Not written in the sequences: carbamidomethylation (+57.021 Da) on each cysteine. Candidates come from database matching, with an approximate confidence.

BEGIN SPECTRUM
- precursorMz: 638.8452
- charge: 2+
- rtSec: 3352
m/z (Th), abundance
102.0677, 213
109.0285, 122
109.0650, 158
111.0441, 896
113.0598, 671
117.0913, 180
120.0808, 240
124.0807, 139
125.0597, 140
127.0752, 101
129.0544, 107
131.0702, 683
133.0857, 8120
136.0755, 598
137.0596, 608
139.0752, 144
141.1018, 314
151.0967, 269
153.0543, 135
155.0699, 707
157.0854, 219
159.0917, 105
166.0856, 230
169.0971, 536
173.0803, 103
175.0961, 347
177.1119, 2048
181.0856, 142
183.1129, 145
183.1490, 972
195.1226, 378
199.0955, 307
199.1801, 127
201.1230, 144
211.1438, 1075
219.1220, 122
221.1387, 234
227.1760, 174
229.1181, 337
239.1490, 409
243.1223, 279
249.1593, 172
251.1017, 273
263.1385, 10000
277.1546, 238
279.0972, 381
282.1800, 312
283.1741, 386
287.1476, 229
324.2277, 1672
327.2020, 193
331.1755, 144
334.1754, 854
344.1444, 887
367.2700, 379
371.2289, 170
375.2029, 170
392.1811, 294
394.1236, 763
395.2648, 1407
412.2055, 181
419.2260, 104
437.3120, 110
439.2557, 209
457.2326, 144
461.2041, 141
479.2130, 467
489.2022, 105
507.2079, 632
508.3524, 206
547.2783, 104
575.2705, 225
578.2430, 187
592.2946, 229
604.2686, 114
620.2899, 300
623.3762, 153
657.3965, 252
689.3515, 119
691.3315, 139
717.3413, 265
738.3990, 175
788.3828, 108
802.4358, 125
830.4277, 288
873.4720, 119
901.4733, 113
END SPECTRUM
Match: LDDYLPILAPF
Confidence in the match: fair
Not ruled out: IDDYLPILAPF (speculative)
Leucine and isoleucine cannot be told apart here.
Observed mass: 1275.676 Da
Marked peaks, assuming the first: {"166.0856": "y1", "263.1385": "y2", "334.1754": "y3", "657.3965": "y6", "229.1181": "b2", "344.1444": "b3", "507.2079": "b4", "620.2899": "b5", "717.3413": "b6", "830.4277": "b7", "489.2022": "b4-H2O", "201.1230": "a2", "479.2130": "a4", "592.2946": "a5", "689.3515": "a6", "802.4358": "a7", "282.1800": "int. LAP", "324.2277": "int. LPI", "392.1811": "int. DYL", "394.1236": "int. DDY", "395.2648": "int. PILA", "437.3120": "int. LPIL", "120.0808": "immonium F", "136.0755": "immonium Y"}

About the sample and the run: Sample organism: Arabidopsis thaliana. Experimental condition: material: anthers; time: flower stage 12-15; genotype: QQS overexpression (35S:QQS-Flag); extract: anti-FLAG immunoprecipitation. Digestion was done with trypsin. Recorded with HCD fragmentation (instrument: LTQ).